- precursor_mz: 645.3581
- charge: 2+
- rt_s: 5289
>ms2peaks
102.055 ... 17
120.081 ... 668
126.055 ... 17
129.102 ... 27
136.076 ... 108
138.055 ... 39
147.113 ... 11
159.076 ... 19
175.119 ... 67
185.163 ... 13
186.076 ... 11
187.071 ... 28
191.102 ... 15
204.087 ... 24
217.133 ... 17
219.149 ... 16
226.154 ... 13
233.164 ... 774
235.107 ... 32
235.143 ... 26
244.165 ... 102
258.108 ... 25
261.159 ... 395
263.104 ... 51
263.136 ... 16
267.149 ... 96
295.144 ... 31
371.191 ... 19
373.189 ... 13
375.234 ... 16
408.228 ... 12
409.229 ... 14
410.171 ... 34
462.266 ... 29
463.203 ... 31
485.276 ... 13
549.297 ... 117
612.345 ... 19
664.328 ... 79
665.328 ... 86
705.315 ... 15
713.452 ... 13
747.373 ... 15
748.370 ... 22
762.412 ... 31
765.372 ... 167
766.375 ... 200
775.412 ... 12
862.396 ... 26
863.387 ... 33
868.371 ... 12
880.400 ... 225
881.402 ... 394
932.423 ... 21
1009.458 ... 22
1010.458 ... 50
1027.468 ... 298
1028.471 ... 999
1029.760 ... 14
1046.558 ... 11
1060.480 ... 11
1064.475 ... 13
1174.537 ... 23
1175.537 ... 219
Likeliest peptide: DAFDKLGISVPK 0.90
Mods: none; Molecular formula: C59H96N14O18; Monoisotopic mass: 1288.7027 Da; Intensity explained: 15%; Backbone bonds with an ion: 5 of 11; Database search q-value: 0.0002; Measured neutral mass: 1288.702 Da
Explained peaks: 147.113 [y1+ +K], 244.165 [y2+ +P], 713.452 [y7+], 187.071 [b2+ +DA], 747.373 [b7+], 1046.558 [b10+ +ISV], 129.102 [y1-H2O+], 226.154 [y2-H2O+], 159.076 [a2+], 120.081 [F immonium]
Looks chimeric with: IFFDTDSSSIR/2 at m/z 644.31, with 175.119 [y1+], 261.159 [b2+], 375.234 [y3+], 408.228 [b3+], 462.266 [y4+], 549.297 [y5+], 664.328 [y6+], 765.372 [y7+], 880.400 [y8+], 1027.468 [y9+], 1174.537 [y10+]

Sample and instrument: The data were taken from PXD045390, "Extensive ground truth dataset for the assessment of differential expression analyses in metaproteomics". Digestion of the proteins employed trypsin. The spectra come from Orbitrap Exploris 480, and fragmentation was by HCD.